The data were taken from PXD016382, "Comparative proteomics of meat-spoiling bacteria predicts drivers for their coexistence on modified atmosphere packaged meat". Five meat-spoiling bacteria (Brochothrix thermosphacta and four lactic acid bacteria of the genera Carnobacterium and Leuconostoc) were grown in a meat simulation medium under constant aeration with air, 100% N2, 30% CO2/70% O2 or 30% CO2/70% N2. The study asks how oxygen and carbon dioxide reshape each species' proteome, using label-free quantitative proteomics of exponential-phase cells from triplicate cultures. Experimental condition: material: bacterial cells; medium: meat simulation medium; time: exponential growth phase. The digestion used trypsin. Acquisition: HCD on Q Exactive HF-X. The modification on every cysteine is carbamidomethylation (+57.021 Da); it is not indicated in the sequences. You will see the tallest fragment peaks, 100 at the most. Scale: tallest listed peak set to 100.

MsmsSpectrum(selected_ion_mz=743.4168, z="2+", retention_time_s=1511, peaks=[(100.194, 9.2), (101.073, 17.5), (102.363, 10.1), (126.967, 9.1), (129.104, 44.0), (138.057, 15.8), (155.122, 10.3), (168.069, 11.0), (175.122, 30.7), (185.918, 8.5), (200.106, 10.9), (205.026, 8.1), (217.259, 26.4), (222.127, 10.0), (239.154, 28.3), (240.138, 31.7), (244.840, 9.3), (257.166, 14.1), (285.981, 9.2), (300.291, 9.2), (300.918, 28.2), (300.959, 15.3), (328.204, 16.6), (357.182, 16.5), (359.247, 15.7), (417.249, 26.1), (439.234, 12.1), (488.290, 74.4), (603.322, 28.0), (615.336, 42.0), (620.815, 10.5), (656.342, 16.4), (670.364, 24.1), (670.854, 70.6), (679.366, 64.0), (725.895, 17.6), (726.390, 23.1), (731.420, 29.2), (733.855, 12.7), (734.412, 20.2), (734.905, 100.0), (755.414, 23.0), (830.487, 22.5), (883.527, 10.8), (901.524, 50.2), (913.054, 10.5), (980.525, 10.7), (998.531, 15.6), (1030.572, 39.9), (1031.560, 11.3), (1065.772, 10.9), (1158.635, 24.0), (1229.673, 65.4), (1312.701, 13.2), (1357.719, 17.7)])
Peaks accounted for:
734.905: parent-NH3^2+
488.290: y4
670.854: y12-NH3^2+
1229.673: y11
679.366: y12^2+
901.524: y8
615.336: y11^2+
1030.572: y9
240.138: b2-NH3
175.122: y1
731.420: y6
239.154: b2-H2O
603.322: y5
670.364: y12-H2O^2+
1158.635: y10
755.414: b7
830.487: y7
734.412: parent-H2O^2+
1357.719: y12
101.073: immonium Q
328.204: b3
656.342: b6
359.247: y3
998.531: b9
257.166: b2
439.234: b4-NH3
200.106: internal-QA
883.527: b8
980.525: b9-H2O
ID: KQAQEAVKDEAIR
Probability: 0.99
Competing matches: -
Elemental formula: C62H108N20O22; Matched intensity: 71%; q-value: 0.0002; Neutral mass: 1484.819 Da